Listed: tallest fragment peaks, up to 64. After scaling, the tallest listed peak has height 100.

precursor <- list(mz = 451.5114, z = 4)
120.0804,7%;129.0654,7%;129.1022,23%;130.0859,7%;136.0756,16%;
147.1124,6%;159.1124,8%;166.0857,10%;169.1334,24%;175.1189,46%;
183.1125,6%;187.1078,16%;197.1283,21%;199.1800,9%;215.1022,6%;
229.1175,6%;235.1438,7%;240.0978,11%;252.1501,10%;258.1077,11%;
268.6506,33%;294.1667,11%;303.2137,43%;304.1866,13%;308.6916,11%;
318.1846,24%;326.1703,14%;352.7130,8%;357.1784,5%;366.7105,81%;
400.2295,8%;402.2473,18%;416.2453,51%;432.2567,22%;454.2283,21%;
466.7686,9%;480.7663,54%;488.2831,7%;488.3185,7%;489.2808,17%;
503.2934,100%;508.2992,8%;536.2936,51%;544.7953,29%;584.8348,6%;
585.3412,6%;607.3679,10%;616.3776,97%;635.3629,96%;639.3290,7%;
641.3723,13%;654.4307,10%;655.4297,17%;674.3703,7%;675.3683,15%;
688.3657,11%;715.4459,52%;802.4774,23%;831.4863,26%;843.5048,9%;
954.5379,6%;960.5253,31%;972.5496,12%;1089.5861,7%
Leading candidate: HRIEVPVEQVLAEKR
Est. probability: 99%
Chemical formula: C79H135N25O23 | Calculated mass: 1802.0163 Da | Share of listed intensity explained: 76% | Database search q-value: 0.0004 | Residues the ladder does not order: H1-R2, I3-E4
Marked peaks:
120.0804,7% <unassigned>;129.0654,7% <unassigned>;129.1022,23% <unassigned>;130.0859,7% <unassigned>;136.0756,16% <unassigned>;
147.1124,6% <unassigned>;159.1124,8% <unassigned>;166.0857,10% <unassigned>;169.1334,24% <internal VP-CO>;175.1189,46% <y1>;
183.1125,6% <unassigned>;187.1078,16% <unassigned>;197.1283,21% <internal VP>;199.1800,9% <unassigned>;215.1022,6% <unassigned>;
229.1175,6% <internal EV>;235.1438,7% <unassigned>;240.0978,11% <internal EQ-H2O>;252.1501,10% <y4^2>;258.1077,11% <internal EQ>;
268.6506,33% <b4^2>;294.1667,11% <b2>;303.2137,43% <y2>;304.1866,13% <unassigned>;308.6916,11% <y5^2>;
318.1846,24% <b5^2>;326.1703,14% <internal EVP>;352.7130,8% <unassigned>;357.1784,5% <internal VEQ>;366.7105,81% <b6^2>;
400.2295,8% <unassigned>;402.2473,18% <unassigned>;416.2453,51% <b7^2>;432.2567,22% <y3>;454.2283,21% <internal PVEQ>;
466.7686,9% <unassigned>;480.7663,54% <b8^2>;488.2831,7% <unassigned>;488.3185,7% <unassigned>;489.2808,17% <unassigned>;
503.2934,100% <y4>;508.2992,8% <a4>;536.2936,51% <b4>;544.7953,29% <b9^2>;584.8348,6% <y10^2>;
585.3412,6% <y10^2 isotope>;607.3679,10% <a5>;616.3776,97% <y5>;635.3629,96% <b5>;639.3290,7% <unassigned>;
641.3723,13% <unassigned>;654.4307,10% <unassigned>;655.4297,17% <unassigned>;674.3703,7% <unassigned>;675.3683,15% <unassigned>;
688.3657,11% <unassigned>;715.4459,52% <y6>;802.4774,23% <unassigned>;831.4863,26% <b7>;843.5048,9% <y7>;
954.5379,6% <y8-H2O>;960.5253,31% <b8>;972.5496,12% <y8>;1089.5861,7% <unassigned>

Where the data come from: Enzymatic digestion was performed using trypsin. The peptides were measured on Orbitrap Fusion.